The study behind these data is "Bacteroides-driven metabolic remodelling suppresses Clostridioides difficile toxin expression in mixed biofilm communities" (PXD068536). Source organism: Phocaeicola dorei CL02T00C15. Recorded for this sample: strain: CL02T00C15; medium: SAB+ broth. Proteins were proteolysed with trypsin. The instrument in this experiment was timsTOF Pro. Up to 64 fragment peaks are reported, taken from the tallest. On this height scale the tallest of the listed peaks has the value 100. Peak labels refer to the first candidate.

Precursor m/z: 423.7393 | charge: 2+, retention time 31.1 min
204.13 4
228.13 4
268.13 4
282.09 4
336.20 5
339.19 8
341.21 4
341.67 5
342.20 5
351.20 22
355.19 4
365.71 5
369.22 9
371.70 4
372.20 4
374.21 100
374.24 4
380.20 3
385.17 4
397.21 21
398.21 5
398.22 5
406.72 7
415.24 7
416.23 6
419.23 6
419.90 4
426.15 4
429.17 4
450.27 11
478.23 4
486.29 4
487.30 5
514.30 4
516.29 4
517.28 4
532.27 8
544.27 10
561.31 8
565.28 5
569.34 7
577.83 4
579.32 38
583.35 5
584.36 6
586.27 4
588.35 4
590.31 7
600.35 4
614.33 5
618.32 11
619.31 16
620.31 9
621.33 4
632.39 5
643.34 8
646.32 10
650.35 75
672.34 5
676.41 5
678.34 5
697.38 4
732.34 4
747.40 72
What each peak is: 204.13 y2, 351.20 y3, 369.22 a4, 374.21 y7²⁺, 397.21 b4, 450.27 y4, 544.27 internal PAEVF, 561.31 y5-H2O, 579.32 y5, 643.34 b6, 650.35 y6, 747.40 y7
Putative peptide: VPAEVFGK
Est. probability: 0.99
Elemental formula: C40H63N9O11
Calculated mass: 845.4647 Da
Error: -0.8 ppm
Share of listed intensity explained: 58%
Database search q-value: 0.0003
Measured neutral mass: 845.464 Da